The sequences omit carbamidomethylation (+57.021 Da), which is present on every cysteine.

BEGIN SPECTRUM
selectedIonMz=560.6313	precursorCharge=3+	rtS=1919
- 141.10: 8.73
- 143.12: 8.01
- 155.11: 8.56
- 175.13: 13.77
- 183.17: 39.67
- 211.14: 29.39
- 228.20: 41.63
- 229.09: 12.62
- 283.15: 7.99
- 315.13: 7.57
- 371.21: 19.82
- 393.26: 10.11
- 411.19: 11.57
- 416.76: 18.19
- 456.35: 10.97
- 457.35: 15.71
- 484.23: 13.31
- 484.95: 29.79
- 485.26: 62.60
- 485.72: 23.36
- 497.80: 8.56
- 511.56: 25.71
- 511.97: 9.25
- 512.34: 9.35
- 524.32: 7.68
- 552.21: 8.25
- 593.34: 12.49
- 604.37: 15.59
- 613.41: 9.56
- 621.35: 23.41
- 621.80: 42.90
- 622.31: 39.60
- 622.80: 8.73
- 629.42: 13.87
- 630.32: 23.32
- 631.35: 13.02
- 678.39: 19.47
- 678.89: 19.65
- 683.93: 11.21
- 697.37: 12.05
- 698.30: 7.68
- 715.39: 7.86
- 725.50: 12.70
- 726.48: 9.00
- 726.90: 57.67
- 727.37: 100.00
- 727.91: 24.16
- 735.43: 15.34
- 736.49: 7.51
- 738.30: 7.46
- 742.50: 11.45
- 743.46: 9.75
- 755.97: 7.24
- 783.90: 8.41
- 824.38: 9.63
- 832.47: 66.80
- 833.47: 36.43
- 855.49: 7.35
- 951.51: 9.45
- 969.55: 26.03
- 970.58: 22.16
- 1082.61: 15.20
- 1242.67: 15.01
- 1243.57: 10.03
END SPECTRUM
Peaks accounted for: 211.14 [b2-17] | 228.20 [b2] | 416.76 [y8(2+)] | 457.35 [y5] | 485.26 [y9(2+) or y13(3+)] | 604.37 [y6] | 621.80 [y11(2+)] | 678.39 [y12(2+)] | 727.37 [y13(2+)] | 735.43 [y7] | 736.49 [y7 M+1] | 783.90 [y14(2+)] | 832.47 [y8] | 833.47 [y8 M+1] | 969.55 [y9] | 1082.61 [y10] | 1242.67 [y11] | 1243.57 [y11 M+1]
Peptide: INPICIHPMFGPGVK
Confidence: 0.99
Other candidates: n/a
Mods: only the fixed ones
Theoretical neutral mass: 1678.8687 Da
Mass error: +2.0 ppm
Matched intensity: 44%
Backbone bonds with an ion: 10 of 14
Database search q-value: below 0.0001
Source protein: Prephenate dehydrogenase (Nmar_0545, A9A228)
Position in protein: 105-119
Taxon: Nitrosopumilus maritimus
Measured neutral mass: 1678.872 Da
Residues the ladder does not order: G11-K15

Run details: Derived from Nitrosopumilus maritimus SCM1. Conditions of this sample: strain: SCM1; material: whole cells; medium: trace metal clean medium with 1 mM ammonia. The peptides result from digestion with trypsin. Tandem mass spectra were obtained on Orbitrap Fusion. Fragment m/z values are accurate only to about 0.5.